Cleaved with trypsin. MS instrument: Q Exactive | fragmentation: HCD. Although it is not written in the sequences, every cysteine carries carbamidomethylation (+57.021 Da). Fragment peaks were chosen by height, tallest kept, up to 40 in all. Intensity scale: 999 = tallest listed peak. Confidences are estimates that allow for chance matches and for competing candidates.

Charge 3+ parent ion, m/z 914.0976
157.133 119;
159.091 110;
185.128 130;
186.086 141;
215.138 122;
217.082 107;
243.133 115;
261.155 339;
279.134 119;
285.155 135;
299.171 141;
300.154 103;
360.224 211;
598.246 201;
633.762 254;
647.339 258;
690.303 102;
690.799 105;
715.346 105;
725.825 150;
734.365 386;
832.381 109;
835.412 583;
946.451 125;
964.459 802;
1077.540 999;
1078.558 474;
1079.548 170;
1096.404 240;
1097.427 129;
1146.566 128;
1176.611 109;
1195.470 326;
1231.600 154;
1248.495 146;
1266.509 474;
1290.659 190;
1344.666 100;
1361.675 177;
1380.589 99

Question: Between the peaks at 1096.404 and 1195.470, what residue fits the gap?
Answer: The residue matching the gap of 99.066 is valine (V), residue mass 99.068.

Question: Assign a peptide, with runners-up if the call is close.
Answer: TDSEGGFESDAVAIANVLETSSAEVGGK, 99%

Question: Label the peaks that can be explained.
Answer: 157.13 = internal AI-28, 185.13 = internal AI, 186.09 = internal AN, 215.14 = internal LE-28, 217.08 = b2, 243.13 = internal LE, 261.16 = y3, 285.16 = internal ANV, 299.17 = internal IAN, 300.15 = internal AEV, 360.22 = y4, 647.34 = y7, 734.37 = y8, 835.41 = y9, 946.45 = y10-18, 964.46 = y10, 1077.54 = y11, 1096.40 = b11, 1176.61 = y12, 1195.47 = b12, 1248.50 = b13-18, 1266.51 = b13, 1290.66 = y13, 1344.67 = y14-17, 1361.68 = y14

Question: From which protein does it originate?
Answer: Oxygen-evolving enhancer protein 2-2, chloroplastic (PSBP2, P18212, Nicotiana tabacum), residues 176 to 203; number of other genes with the same peptide: 2.

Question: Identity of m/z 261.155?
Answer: The identity of the m/z 261.155 peak is y3: the last 3 residues (GGK), charge 1+.

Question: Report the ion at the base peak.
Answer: It is y11 at m/z 1077.540: the last 11 residues (LETSSAEVGGK), charge 1+.

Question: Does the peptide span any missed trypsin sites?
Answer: Zero.